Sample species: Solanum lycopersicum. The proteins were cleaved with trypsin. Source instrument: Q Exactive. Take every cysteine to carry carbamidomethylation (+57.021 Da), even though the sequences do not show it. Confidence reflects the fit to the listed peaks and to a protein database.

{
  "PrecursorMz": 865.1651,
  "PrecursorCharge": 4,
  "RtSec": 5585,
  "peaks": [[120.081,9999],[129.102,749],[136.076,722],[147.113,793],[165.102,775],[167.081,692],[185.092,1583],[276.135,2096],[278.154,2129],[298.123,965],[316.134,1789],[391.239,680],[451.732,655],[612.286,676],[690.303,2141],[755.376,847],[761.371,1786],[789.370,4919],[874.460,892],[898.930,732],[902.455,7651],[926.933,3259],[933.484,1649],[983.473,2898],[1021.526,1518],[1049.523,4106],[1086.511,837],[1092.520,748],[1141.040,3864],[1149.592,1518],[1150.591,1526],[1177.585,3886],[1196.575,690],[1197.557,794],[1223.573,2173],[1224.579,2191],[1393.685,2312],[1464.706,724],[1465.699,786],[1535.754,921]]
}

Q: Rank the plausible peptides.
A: FRCPEVLFQPSMIGMEAAGIHETTYNSIMK (0.99)

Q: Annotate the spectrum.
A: 120.081 imm(F) | 129.102 y(1)-H2O | 136.076 imm(Y) | 147.113 y(1) | 167.081 PS-H2O internal | 185.092 PS internal | 276.135 FQ internal | 278.154 y(2) | 298.123 PSM-H2O internal | 316.134 PSM internal | 391.239 y(3) | 451.732 b(7)(2+) | 612.286 y(10)(2+) | 690.303 b(5) | 755.376 y(6) | 789.370 b(6) | 874.460 a(7) | 902.455 b(7) | 926.933 y(17)(2+) | 983.473 y(18)(2+) | 1021.526 a(8) | 1049.523 b(8) | 1086.511 y(9) | 1092.520 y(20)(2+) | 1141.040 y(21)(2+) | 1149.592 a(9) | 1150.591 a(9) 13C | 1177.585 b(9) | 1223.573 y(10) | 1224.579 y(10) 13C | 1393.685 y(12) | 1464.706 y(13) | 1465.699 y(13) 13C | 1535.754 y(14)